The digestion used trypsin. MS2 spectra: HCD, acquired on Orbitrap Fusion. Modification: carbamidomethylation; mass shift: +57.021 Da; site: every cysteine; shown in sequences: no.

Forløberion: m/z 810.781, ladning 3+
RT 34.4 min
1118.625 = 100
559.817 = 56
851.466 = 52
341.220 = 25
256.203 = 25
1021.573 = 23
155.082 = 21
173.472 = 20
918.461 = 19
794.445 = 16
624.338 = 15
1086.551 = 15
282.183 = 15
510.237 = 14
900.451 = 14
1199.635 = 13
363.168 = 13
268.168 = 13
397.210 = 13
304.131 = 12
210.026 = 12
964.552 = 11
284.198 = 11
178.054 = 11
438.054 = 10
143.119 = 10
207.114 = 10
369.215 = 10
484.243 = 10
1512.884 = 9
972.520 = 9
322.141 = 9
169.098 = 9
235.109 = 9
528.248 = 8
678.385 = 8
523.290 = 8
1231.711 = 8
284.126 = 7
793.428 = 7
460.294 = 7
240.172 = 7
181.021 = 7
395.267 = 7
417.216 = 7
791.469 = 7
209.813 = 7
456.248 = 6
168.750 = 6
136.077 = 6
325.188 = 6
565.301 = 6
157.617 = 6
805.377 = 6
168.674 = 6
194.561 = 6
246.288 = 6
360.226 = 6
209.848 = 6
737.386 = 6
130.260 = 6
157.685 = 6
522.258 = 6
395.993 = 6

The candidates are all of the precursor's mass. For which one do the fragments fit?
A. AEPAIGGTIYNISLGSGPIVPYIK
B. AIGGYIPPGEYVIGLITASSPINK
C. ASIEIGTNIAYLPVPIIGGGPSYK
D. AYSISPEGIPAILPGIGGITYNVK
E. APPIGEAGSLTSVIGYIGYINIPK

D, i.e. AYSISPEGIPAILPGIGGITYNVK. Count the b and y ions that match: 0 for A, 0 for B, 1 for C, 19 for D and 2 for E.

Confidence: 99%
Identified fragments: 1118.625: y11, 559.817: y11 2+, 851.466: y8, 341.220: int IGGI, 1021.573: y10, 155.082: int PG, 918.461: b9, 794.445: y7, 624.338: y5, 1086.551: b11, 282.183: int IPA, 900.451: b9-H2O, 1199.635: b12, 268.168: int GIP, 397.210: int PEGI, 304.131: b3-H2O, 964.552: y9, 207.114: a2, 369.215: y6 2+, 1512.884: y15, 322.141: b3, 169.098: int PA, 235.109: b2, 523.290: y4, 1231.711: y12, 284.126: int PEG, 395.267: int IPAI, 417.216: b4-H2O, 136.077: imm. Y, 325.188: int PGIG, 565.301: int PEGIPA, 805.377: b8, 360.226: y3, 522.258: b5